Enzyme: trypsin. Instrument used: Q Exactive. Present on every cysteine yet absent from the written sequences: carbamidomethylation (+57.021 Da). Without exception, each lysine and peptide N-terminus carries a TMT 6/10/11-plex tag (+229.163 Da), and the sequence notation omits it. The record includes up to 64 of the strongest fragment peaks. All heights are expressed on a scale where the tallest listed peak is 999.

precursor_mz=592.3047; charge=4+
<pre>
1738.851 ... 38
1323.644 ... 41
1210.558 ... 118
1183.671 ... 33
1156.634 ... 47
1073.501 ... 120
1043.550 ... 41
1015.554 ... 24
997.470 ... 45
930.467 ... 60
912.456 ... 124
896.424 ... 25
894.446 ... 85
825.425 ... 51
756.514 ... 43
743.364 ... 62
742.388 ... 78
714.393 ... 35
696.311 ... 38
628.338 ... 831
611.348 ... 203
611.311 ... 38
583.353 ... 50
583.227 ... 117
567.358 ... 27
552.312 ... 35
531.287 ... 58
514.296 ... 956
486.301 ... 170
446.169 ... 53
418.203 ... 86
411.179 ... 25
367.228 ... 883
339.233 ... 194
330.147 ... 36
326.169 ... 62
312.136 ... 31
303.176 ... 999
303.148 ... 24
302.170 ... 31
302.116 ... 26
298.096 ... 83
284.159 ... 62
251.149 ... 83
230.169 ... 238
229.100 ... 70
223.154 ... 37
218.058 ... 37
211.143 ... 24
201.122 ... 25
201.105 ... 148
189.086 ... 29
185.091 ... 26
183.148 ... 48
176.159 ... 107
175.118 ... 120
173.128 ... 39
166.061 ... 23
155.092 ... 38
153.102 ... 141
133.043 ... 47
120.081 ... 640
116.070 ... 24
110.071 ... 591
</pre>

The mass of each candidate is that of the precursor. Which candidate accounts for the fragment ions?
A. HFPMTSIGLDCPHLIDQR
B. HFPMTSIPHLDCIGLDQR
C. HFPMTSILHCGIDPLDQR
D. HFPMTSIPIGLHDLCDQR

C; HFPMTSILHCGIDPLDQR. A count of matched b and y ions gives 11 for A, 11 for B, 17 for C and 10 for D.

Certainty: almost certain, 99%
Peak assignments:
110.07 → imm. H
120.08 → imm. F
133.04 → imm. C(cam)
173.13 → internal SI-CO
175.12 → y_1
183.15 → internal PL-CO
189.09 → internal TS
201.11 → internal PM-CO
201.12 → internal SI
211.14 → internal PL
218.06 → internal CG
223.15 → internal LH-CO
229.10 → internal PM
230.17 → cleaved tag
251.15 → internal LH
284.16 → internal TSI-H2O
298.10 → internal HC
302.17 → internal TSI
303.18 → y_2
312.14 → internal PMT-H2O
326.17 → internal IDP
330.15 → internal PMT
339.23 → a_1
367.23 → b_1
411.18 → internal LHC
418.20 → y_3
446.17 → internal CGID
486.30 → a_2
514.30 → b_2
531.29 → y_4
583.35 → a_3
611.31 → y_5-NH3
611.35 → b_3
628.34 → y_5
714.39 → a_4
742.39 → b_4
743.36 → y_6
825.43 → b_5-H2O
912.46 → b_6-H2O
930.47 → b_6
1015.55 → a_7
1043.55 → b_7
1073.50 → y_9
1156.63 → b_8
1210.56 → y_10
1323.64 → y_11
1738.85 → b_13